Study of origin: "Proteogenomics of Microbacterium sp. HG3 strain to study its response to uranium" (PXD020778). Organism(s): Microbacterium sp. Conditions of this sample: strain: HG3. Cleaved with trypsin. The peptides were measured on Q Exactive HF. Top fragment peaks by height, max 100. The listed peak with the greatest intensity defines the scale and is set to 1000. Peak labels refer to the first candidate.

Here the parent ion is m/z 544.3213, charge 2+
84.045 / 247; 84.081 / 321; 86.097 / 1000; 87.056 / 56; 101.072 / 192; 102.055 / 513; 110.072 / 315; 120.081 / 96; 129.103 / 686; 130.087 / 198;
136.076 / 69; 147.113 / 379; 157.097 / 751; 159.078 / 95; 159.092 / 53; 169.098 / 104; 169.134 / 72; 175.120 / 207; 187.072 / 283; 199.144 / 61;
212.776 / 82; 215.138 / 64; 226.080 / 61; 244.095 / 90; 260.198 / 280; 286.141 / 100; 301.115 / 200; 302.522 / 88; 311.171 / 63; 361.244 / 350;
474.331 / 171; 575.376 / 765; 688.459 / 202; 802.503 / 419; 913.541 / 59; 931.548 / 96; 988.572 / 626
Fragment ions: 147.113 y_1; 260.198 y_2; 361.244 y_3; 474.331 y_4; 575.376 y_5; 688.459 y_6; 802.503 y_7; 931.548 y_8; 988.572 y_9; 157.097 b_2; 286.141 b_3; 130.087 y_1-NH3; 913.541 y_8-H2O; 129.103 a_2; 159.078 int GQ(deam)-CO; 187.072 int GQ(deam); 215.138 int LT; 244.095 int Q(deam)N; 301.115 int GQ(deam)N; 84.081 K-NH3 immonium; 86.097 L/I immonium; 87.056 N immonium
Top hit: VGQ(deam)NLTLTLK (99%)
Chemical formula: C48H86N12O16
Theoretical neutral mass: 1086.6285 Da
Precursor error: -0.4 ppm
Intensity explained: 76%
Bonds covered: 9 of 9
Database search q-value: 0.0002